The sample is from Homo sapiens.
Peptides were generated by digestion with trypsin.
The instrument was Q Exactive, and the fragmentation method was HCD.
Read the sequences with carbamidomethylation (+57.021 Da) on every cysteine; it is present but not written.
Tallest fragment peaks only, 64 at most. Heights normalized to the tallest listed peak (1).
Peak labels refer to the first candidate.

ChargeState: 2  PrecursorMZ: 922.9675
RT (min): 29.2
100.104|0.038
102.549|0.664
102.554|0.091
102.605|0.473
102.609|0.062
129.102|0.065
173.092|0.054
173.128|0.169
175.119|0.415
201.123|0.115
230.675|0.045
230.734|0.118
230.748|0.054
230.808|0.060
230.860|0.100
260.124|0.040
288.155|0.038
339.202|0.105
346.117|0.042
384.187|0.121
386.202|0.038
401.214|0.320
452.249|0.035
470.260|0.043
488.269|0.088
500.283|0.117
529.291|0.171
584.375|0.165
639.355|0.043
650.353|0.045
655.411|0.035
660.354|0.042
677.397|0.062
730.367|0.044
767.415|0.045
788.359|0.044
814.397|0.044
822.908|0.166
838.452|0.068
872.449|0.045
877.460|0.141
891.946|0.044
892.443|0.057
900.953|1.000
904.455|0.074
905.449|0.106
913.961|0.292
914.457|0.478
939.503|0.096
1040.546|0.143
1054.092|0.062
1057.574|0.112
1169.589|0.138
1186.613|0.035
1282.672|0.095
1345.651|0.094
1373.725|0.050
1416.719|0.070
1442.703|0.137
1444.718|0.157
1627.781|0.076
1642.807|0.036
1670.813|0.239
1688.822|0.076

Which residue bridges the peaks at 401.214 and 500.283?
The two peaks differ by 99.069; this matches valine (V), residue mass 99.068.

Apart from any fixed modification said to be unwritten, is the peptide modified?
No modification to report.

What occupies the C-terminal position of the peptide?
Arginine, written R.

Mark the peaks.
175.119  y1 +R
401.214  y3 +PE
500.283  y4 +V
1057.574  y9
529.291  y9²⁺
1186.613  y10 +E
650.353  y11²⁺ +L
730.367  y12²⁺ +C
822.908  y14²⁺ +GQ
872.449  y15²⁺ +V
201.123  b2 +TV
386.202  b4 +GQ
788.359  b7 +CLE
1345.651  b12
1444.718  b13 +V
1670.813  b15 +PE
384.187  y3-NH3
639.355  y5-NH3
767.415  y6-NH3
838.452  y7-NH3
939.503  y8-NH3
1040.546  y9-NH3
1169.589  y10-NH3
1282.672  y11-NH3
1442.703  y12-NH3
1627.781  y14-NH3
814.397  y14-NH3²⁺
173.128  a2
1416.719  a13
913.961  precursor-H2O²⁺
914.457  precursor-NH3²⁺
173.092  int TA
346.117  int GQC

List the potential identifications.
TVGQCLETTAQRVPER
Posterior probability: 0.99
Also possible: none close

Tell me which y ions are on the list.
y1, y3, y4, y9, y10, y11, y12, y14 and y15.

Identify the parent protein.
Medium-chain acyl-CoA ligase ACSF2, mitochondrial (ACSF2, Q96CM8), residues 73 to 88.

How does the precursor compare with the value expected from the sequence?
The expected m/z is 922.9678, making the error -0.3 ppm.